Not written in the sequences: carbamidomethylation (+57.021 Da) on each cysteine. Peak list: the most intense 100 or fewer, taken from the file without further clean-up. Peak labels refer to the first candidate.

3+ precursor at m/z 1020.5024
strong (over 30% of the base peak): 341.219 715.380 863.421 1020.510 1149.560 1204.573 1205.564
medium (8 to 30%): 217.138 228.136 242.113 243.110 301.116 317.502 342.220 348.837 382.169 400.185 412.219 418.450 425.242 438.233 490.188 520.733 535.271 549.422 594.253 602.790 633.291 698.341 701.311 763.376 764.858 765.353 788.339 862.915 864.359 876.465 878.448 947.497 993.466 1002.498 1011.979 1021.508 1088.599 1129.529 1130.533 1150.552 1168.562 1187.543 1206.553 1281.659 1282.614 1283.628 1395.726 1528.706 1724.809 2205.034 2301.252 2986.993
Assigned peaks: 228.136 = y_4^2+, 242.113 = b_3, 341.219 = y_3, 342.220 = y_3 isotope, 382.169 = b_5-H2O, 400.185 = b_5, 438.233 = y_4-NH3, 520.733 = b_11^2+, 594.253 = b_12^2+, 602.790 = y_10^2+, 698.341 = y_6-NH3, 715.380 = y_6, 764.858 = b_15^2+, 765.353 = b_15^2+ isotope, 862.915 = b_17-H2O^2+, 863.421 = b_17-H2O^2+ isotope, 878.448 = y_7, 993.466 = y_8, 1187.543 = y_10-NH3, 1204.573 = y_10, 1282.614 = b_13-H2O, 1528.706 = b_15, 1724.809 = b_17-H2O
Assignment: GPSGTPYEGGHFILDITIPNDYPYNPPK (confidence 90%)
PTMs: none
Theoretical neutral mass: 3058.4713 Da
Precursor error: +4.6 ppm
Intensity explained: 45%
Bond coverage: 11 of 27
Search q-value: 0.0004
Observed mass: 3058.485 Da

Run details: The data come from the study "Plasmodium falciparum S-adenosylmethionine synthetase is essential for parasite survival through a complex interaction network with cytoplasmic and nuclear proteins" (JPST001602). Sample details: organism: Plasmodium falciparum; strain: NF54; extract: streptavidin pull-down of biotinylated proteins; method: nanoLC-MS/MS Orbitrap Exploris 480 DDA positive mode. Protein cleavage by trypsin. Frag. method: HCD.